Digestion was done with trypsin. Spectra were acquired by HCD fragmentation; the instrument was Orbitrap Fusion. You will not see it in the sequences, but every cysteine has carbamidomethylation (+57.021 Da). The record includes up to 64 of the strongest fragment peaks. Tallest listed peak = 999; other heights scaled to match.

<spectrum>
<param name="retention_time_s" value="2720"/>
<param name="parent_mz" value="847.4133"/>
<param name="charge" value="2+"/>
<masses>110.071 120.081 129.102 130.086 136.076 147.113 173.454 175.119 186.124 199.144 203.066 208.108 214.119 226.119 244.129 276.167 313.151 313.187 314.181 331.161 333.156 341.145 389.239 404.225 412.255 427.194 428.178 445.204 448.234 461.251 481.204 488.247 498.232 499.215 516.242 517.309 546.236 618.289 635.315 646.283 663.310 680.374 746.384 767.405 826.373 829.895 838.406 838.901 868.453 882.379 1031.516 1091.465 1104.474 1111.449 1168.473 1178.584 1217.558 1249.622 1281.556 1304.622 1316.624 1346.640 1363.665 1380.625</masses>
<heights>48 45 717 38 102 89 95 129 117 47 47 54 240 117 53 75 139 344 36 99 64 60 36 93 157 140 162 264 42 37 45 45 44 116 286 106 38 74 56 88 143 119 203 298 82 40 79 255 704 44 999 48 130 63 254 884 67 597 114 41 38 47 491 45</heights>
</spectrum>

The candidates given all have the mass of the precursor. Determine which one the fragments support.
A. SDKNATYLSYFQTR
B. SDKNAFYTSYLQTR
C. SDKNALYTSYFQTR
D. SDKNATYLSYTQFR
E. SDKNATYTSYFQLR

Chosen: B (SDKNAFYTSYLQTR). Count of matched b and y ions: 11 for A, 18 for B, 11 for C, 9 for D and 9 for E.

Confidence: secure, 99%
Marked peaks: Imm-F 120.08; Imm-Y 136.08; y1 175.12; b2 203.07; int(DK) 244.13; y2 276.17; b3-H2O 313.15; int(KNA) 314.18; b3 331.16; int(NAF) 333.16; y3 404.23; b4-H2O 427.19; b4-NH3 428.18; b4 445.20; int(KNAF) 461.25; a5 488.25; b5-H2O 498.23; b5-NH3 499.22; b5 516.24; y4 517.31; a6 635.32; b6-NH3 646.28; b6 663.31; y5 680.37; y12++ 746.38; y6 767.41; b7 826.37; precursor-H2O++ 838.41; precursor-NH3++ 838.90; y7 868.45; y8 1031.52; y9 1178.58; y10 1249.62; y11-NH3 1346.64; y11 1363.67